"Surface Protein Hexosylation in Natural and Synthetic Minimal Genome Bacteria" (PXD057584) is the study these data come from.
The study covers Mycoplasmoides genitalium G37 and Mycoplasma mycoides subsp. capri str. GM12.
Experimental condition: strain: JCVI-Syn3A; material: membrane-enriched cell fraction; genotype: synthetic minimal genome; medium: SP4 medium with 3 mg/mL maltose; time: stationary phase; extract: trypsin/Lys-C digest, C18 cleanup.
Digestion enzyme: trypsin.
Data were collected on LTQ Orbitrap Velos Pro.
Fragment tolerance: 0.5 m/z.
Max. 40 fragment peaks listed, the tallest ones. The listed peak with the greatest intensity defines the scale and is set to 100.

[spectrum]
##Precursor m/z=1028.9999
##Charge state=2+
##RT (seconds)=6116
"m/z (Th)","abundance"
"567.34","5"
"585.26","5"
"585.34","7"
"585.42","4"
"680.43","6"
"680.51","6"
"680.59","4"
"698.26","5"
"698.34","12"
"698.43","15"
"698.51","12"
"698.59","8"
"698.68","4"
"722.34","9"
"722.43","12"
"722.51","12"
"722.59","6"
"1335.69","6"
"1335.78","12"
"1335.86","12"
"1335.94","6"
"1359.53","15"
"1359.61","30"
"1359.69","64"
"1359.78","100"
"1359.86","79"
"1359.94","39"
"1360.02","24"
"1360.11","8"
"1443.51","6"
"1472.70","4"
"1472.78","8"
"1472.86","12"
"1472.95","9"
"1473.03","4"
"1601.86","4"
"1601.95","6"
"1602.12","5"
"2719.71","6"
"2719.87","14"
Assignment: GDLGLEIPYYDVPYWEK
Assignment confidence: high, 90%
Other candidates: none found
Molecular formula: C99H137N19O29 | Monoisotopic mass: 2055.9830 Da | Precursor error: +1.1 ppm | Bonds covered: 4 of 16 | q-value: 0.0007
What each peak is: 567.34 -> b6-18, 585.34 -> b6, 698.43 -> b7, 722.43 -> y5, 1335.86 -> b12, 1359.78 -> y10, 1472.86 -> y11, 1601.95 -> y12